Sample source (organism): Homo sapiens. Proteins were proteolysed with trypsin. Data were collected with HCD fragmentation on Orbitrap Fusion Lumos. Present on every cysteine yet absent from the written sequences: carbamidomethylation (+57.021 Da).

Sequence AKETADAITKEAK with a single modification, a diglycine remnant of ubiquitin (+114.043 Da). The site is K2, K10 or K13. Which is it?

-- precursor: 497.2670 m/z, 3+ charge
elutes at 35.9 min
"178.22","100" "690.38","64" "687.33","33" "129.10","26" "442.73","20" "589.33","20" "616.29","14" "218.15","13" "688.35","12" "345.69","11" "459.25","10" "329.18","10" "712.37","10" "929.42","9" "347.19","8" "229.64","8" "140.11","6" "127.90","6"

It is K10, and not K13, that fits y2 at 218.15 and y3 at 347.19. Localization to K10 is in line with y4 at 589.33, b7 at 687.33 and y5 at 690.38; localization to K2 is not. The peptide is AKETADAITK[GG]EAK, with the modification on K10.

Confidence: 0.99
Peaks accounted for: y1-H2O at 129.10, y2 at 218.15, b3 at 329.18, y5++ at 345.69, y3 at 347.19, y4 at 589.33, b6 at 616.29, b7 at 687.33, y5 at 690.38